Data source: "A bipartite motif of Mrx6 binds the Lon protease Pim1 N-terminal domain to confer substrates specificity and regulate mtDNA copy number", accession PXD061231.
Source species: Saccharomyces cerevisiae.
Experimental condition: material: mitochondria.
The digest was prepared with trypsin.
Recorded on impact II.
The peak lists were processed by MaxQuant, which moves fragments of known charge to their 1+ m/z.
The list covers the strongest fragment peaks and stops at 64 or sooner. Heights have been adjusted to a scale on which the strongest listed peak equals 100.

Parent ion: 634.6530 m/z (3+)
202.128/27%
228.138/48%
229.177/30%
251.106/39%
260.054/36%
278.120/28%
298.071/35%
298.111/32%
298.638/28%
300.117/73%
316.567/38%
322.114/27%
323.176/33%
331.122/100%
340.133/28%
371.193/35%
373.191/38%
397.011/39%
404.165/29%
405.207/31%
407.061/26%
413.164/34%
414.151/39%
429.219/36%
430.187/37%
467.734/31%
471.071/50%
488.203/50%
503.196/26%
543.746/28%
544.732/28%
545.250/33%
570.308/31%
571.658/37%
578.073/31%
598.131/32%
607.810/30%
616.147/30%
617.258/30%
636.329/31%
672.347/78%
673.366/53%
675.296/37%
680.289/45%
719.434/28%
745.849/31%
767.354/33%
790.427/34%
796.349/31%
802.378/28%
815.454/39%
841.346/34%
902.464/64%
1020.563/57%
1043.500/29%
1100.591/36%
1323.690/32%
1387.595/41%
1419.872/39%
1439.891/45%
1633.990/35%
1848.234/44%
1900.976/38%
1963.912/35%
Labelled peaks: 673.366 [y6]; 1100.591 [y10]; 331.122 [b3]; 430.187 [b4]; 802.378 [b7]; 1323.690 [y12-H2O]; 413.164 [b4-NH3]
Sequences that fit: {"SNEVMQIQADILGPC(+57.02)VK": "probable"}
Mass error: -0.8 ppm
Cleavages seen: 4 of 16
Organism: Saccharomyces cerevisiae
Measured neutral mass: 1900.937 Da